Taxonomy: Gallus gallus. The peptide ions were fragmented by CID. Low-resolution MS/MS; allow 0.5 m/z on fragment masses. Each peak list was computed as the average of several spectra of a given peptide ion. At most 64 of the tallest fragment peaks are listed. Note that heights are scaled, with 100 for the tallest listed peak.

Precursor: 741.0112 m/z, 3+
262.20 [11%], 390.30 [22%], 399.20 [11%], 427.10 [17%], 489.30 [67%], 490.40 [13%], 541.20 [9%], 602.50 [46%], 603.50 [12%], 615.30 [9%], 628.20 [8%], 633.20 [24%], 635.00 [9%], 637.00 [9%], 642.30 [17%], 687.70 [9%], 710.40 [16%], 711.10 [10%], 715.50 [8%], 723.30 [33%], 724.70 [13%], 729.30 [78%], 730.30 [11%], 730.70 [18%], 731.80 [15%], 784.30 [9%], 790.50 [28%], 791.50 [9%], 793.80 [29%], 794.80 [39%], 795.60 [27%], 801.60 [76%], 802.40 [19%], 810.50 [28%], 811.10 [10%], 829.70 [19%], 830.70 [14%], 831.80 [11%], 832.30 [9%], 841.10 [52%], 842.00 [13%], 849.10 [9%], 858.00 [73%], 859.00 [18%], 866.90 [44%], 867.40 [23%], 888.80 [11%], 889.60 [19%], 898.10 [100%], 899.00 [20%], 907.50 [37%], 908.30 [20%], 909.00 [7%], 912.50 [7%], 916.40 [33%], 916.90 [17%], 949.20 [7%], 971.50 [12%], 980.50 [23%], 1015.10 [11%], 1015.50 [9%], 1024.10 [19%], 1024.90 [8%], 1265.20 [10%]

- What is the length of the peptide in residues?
  Residues: 20.

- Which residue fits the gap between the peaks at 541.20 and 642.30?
  Between the peaks lies a gap of 101.10, matching threonine (T), for which the residue mass is 101.05.

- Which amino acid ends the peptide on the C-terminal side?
  That is arginine (R).

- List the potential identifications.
  Q[Gln->pyro-Glu]SDINTC[Carbamidomethyl]FGEEGANLIVQSR [very strong, 99%]

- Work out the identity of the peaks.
  - 898.10: y16 2+
- 801.60: b15-H2O 2+
- 858.00: b16-H2O 2+
- 489.30: y4
- 841.10: y15 2+
- 602.50: y5
- 866.90: b16 2+
- 907.50: b17-H2O 2+
- 916.40: b17 2+
- 790.50: y14 2+
- 810.50: b15 2+
- 633.20: b11 2+
- 980.50: b18 2+
- 390.30: y3
- 1024.10: b19 2+
- 829.70: y7
- 427.10: b4
- 642.30: b6
- 710.40: y13 2+
- 490.40: y4 13C
- 971.50: b18-H2O 2+
- 603.50: y5 13C
- 1015.10: b19-H2O 2+
- 262.20: y2
- 541.20: b5
- 784.30: b7-H2O
- 637.00: y12 2+
- 715.50: y6
- 628.20: y12-H2O 2+
- 949.20: b8